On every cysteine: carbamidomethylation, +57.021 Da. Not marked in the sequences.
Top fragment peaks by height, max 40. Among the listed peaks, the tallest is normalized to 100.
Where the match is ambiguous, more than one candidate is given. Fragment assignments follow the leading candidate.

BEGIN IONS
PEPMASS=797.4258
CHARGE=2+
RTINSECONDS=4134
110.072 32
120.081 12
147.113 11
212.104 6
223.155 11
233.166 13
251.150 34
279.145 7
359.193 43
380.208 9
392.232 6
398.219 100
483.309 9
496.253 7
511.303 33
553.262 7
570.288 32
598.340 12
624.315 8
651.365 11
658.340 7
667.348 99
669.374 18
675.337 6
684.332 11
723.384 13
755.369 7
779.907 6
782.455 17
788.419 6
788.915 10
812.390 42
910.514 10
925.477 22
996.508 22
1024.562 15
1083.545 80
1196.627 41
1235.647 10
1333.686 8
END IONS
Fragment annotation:
398.219	b(3)
667.348	y(13)++
1083.545	y(11)
359.193	y(3)
812.390	y(8)
1196.627	y(12)
251.150	IH internal
511.303	b(4)
570.288	y(5)
110.072	Imm-H
925.477	y(9)
996.508	y(10)
669.374	b(6)
782.455	b(7)
1024.562	b(10)
233.166	a(2)
598.340	b(5)
120.081	Imm-F
147.113	y(1)
651.365	b(6)-H2O
223.155	IH-CO internal
684.332	y(6)
788.915	precursor-NH3++
910.514	b(9)
1235.647	b(12)
483.309	a(4)
380.208	b(3)-H2O
1333.686	y(13)
658.340	b(13)-NH3++
755.369	y(7)
553.262	y(5)-NH3
788.419	precursor-H2O++
212.104	NP internal
Candidate sequences:
1. FIHLSALGANPNPDK | 99%
Elemental formula: C72H112N20O21; Monoisotopic mass: 1592.8311 Da; Precursor mass error: +3.7 ppm; Matched intensity: 94%; Order taken from the database: F1-I2, P11-N12, P13-D14

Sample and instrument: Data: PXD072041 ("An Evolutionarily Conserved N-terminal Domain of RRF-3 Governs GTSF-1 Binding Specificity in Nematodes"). Organisms in this study: Caenorhabditis briggsae and Pristionchus pacificus. The proteins underwent trypsin digestion. Instrument used: Q Exactive Plus. Fragmentation used: HCD.